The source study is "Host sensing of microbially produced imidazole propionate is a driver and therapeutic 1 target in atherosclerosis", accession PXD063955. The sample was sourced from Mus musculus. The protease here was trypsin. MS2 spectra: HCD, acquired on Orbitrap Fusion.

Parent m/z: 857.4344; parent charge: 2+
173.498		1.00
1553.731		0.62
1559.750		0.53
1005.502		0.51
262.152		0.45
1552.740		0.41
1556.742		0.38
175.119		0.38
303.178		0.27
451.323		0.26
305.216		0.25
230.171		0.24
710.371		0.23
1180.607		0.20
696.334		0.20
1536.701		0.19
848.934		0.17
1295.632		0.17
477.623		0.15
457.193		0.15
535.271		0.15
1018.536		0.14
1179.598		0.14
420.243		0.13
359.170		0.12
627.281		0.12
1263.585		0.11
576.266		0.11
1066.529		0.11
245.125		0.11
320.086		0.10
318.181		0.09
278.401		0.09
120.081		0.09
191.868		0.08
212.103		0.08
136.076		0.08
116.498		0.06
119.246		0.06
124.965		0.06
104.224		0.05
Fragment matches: 136.076 = Y immonium | 175.119 = y1 | 303.178 = y2 | 305.216 = whole tag | 420.243 = b1 | 535.271 = b2 | 696.334 = y5 | 1018.536 = b6 | 1066.529 = y8 | 1179.598 = y9
Peptide call: (tmtpro)-DDLLQEYTEQR (99%)
Precursor mass error: +0.0 ppm
Share of listed intensity explained: 21%
Bonds covered: 6 of 10
Protein: Supervillin (Svil, Q8K4L3)
Observed mass: 1712.854 Da
Order not shown by the fragments: L4-E6, Y7-E9